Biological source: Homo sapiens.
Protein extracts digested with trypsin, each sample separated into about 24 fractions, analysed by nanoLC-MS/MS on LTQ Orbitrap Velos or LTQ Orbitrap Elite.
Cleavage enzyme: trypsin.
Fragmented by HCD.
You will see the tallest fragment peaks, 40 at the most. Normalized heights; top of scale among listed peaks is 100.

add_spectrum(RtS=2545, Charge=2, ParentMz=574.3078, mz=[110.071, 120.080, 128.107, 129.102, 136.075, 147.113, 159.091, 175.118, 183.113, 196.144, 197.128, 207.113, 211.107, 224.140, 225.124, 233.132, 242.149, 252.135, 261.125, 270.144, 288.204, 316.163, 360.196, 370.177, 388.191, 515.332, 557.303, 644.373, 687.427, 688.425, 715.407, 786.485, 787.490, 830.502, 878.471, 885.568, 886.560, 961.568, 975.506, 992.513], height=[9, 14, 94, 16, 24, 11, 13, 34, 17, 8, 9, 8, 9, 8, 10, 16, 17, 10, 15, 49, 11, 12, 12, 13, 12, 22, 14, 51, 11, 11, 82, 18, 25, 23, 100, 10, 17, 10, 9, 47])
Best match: [Acetyl]-LNYAENLLR
Probability: 99%
Mods: acetylation on the N-terminus
Molecular formula: C51H82N14O16
Mass error: -2.0 ppm
Matched intensity: 60%
Bond coverage: 7 of 8
Neutral mass: 1146.601 Da
Order taken from the database: N6-L7
Annotated peaks: a1+ at 128.107, imm(Y) at 136.075, y1+ at 175.118, a2+ at 242.149, b2-H2O+ at 252.135, b2+ at 270.144, y2+ at 288.204, y4+ at 515.332, y5+ at 644.373, y6+ at 715.407, y7+ at 878.471, y8+ at 992.513